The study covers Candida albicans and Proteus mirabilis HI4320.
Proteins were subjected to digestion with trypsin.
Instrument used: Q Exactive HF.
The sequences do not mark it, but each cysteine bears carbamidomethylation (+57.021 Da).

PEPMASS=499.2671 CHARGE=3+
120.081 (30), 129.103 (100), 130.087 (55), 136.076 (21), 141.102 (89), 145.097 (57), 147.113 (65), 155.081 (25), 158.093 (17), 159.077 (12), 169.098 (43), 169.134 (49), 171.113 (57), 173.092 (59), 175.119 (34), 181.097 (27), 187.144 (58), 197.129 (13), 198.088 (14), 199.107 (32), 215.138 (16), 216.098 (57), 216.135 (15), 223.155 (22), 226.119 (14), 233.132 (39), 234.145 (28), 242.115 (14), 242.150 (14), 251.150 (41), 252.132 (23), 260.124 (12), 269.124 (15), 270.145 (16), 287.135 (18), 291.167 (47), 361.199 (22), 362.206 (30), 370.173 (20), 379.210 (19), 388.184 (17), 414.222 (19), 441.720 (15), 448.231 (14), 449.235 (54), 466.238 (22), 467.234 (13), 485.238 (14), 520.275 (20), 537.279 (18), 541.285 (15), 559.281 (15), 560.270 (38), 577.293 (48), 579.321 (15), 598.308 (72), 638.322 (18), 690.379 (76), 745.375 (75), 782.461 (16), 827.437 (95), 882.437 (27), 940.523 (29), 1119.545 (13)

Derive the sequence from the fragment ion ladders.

The 3+ precursor at m/z 499.2671 corresponds to a neutral mass of 1494.779 Da.

y ladder as read from the C-terminus, with water plus a proton (19.018) as the base:
y1 147.113: +128.095 = K
y2 234.145: +87.032 = S
y3 291.167: +57.022 = G
y4 362.206: +71.039 = A
y5 449.235: +87.029 = S
y6 577.293: +128.058 = Q
y7 690.379: +113.086 = L/I
y8 827.437: +137.058 = H
y9 940.523: +113.086 = L/I
Step from the last y ion to MH+: 555.26 = a gap of unknown composition

Beginning at a proton (1.007), read the b ions from the N-terminus:
b2 169.098: +168.091 = a gap (could be A + P, in either order)
b3 270.145: +101.047 = T

The complement of y 940.523 lies 286.13 from b 270.145: a gap of unknown composition

What the steps support is [168.091 Da]T[286.13 Da]LHLQSAGSK; they leave the rest open. Any L could be I.

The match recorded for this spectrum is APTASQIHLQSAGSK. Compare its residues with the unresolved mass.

The gap of 168.091 is AP, calculated 168.090.
The gap of 286.13 is ASQ, calculated 286.128.
Its calculated mass is 1494.779 Da, and the precursor gives 1494.779.

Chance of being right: 0.99
Annotated peaks: y1 147.113 | y2 234.145 | y3 291.167 | y4 362.206 | y5 449.235 | y6 577.293 | y7 690.379 | y8 827.437 | y8^2 414.222 | y9 940.523 | b2 169.098 | b3 270.145 | y1-H2O 129.103 | y1-NH3 130.087 | y2-H2O 216.135 | y4-NH3^2 173.092 | y6-H2O 559.281 | y6-NH3 560.270 | b3-H2O 252.132 | a2 141.102 | a3 242.150 | AS internal 159.077 | PT-CO internal 171.113 | PT-H2O internal 181.097 | SQ-H2O internal 198.088 | PT internal 199.107 | SQ internal 216.098 | IH-CO internal 223.155 | TAS-H2O internal 242.115 | IH internal 251.150 | TAS internal 260.124 | ASQ-H2O internal 269.124 | ASQ internal 287.135 | QIH internal 379.210 | TASQ internal 388.184 | SQIH internal 466.238 | PTASQ internal 485.238